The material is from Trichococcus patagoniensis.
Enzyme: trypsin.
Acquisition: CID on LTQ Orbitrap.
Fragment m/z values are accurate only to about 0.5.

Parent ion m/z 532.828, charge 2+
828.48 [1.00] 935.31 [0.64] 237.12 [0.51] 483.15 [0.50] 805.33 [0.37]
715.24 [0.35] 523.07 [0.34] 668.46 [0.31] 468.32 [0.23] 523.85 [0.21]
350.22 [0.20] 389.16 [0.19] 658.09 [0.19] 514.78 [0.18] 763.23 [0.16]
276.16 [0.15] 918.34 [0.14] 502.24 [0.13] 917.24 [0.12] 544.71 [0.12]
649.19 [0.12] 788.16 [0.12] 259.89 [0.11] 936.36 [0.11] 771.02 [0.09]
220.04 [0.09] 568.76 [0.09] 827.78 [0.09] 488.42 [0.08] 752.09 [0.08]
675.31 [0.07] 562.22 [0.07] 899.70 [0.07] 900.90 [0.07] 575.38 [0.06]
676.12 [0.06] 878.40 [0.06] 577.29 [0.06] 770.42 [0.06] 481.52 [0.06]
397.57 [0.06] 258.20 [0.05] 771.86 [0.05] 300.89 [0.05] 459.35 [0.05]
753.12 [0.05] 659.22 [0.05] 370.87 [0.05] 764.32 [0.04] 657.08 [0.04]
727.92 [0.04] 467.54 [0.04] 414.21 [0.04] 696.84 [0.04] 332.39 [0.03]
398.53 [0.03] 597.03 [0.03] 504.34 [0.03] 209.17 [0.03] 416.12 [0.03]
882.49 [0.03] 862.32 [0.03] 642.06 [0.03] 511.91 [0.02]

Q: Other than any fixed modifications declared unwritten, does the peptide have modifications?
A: Negative.

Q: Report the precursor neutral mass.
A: (m/z − 1.00728) × 2 = 1063.641 Da.

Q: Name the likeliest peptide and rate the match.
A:
1. VHINIVEIK [99%]

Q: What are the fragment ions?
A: 259.89 y2, 389.16 y3, 488.42 y4, 715.24 y6, 828.48 y7, 483.15 y8^2, 237.12 b2, 350.22 b3, 577.29 b5, 805.33 b7, 918.34 b8, 209.17 a2

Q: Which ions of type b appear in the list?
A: b2, b3, b5, b7 and b8.

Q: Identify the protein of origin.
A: Small ribosomal subunit protein uS3 (rpsC, A0A2T5IP89), residues 98 to 106.

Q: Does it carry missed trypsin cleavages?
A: None were missed.

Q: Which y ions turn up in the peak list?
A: y2, y3, y4, y6, y7 and y8.